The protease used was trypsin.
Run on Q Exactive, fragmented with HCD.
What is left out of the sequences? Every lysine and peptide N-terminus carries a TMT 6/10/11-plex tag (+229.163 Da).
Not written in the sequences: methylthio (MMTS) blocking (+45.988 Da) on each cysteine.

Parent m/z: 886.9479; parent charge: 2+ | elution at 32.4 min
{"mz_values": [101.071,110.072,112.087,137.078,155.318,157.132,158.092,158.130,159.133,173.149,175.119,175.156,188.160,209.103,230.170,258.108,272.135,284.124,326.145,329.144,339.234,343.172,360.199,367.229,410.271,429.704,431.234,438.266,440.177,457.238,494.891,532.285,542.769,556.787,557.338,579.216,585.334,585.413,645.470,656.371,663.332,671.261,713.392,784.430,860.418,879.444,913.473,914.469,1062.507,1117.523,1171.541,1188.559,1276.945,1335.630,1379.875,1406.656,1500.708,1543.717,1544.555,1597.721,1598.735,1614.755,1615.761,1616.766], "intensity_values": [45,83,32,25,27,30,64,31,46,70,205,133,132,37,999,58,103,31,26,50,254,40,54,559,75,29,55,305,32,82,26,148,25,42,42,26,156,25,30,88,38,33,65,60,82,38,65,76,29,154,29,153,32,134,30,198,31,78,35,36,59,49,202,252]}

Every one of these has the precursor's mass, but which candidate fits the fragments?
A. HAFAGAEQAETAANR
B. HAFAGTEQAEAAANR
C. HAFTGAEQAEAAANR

HAFAGAEQAETAANR, labeled A. The number of matched b and y ions is 18 for A, 12 for B and 9 for C.

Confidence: 99%
What each peak is: 175.12 (y1), 360.20 (y3), 431.23 (y4), 532.29 (y5), 860.42 (y8), 1117.52 (y11), 1188.56 (y12), 1335.63 (y13), 1406.66 (y14), 367.23 (b1), 438.27 (b2), 585.33 (b3), 656.37 (b4), 713.39 (b5), 784.43 (b6), 913.47 (b7), 457.24 (b7++), 556.79 (b9++), 158.09 (y1-NH3), 272.14 (y2-NH3), 343.17 (y3-NH3), 1171.54 (y12-NH3), 339.23 (a1), 410.27 (a2), 557.34 (a3), 258.11 (internal EQ), 329.14 (internal AEQ), 101.07 (immonium Q), 110.07 (immonium H), 112.09 (immonium R-NH3), 230.17 (whole tag)